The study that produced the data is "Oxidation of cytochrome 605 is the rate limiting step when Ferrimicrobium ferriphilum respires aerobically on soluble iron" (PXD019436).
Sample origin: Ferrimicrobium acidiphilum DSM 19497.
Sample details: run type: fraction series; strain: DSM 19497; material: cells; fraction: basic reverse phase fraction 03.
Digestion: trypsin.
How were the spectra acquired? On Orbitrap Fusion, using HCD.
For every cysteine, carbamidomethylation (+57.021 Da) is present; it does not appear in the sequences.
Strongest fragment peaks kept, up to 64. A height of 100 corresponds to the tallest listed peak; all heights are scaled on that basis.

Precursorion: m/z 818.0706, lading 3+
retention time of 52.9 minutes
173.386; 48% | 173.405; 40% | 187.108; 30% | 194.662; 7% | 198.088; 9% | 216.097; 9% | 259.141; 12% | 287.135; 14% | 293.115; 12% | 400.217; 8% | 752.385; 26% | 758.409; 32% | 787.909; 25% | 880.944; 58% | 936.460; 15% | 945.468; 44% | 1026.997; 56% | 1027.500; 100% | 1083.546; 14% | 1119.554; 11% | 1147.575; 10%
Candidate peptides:
1) ASGALYEWAGGYAFHLPTVADAGK [probable, 90%]
Mods: none | Monoisotopic mass: 2451.1859 Da | Precursor error: +1.7 ppm | Backbone bonds with an ion: 9 of 23 | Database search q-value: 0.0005 | Protein match: Uncharacterized protein (FEAC_09450, A0A0D8FVC6) | Residues: 646-669 | Order not shown by the fragments: A1-S2, G10-L16, P17-K24
Peak labels: 187.108 y2-NH3, 198.088 b3-H2O, 216.097 b3, 259.141 a4, 287.135 b4, 293.115 int(YE), 400.217 b5, 752.385 y15^2+, 758.409 y8, 787.909 y16^2+, 880.944 y17^2+, 936.460 y18-H2O^2+, 945.468 y18^2+, 1026.997 y19^2+, 1027.500 y19^2+ isotope, 1083.546 y20^2+, 1147.575 y22^2+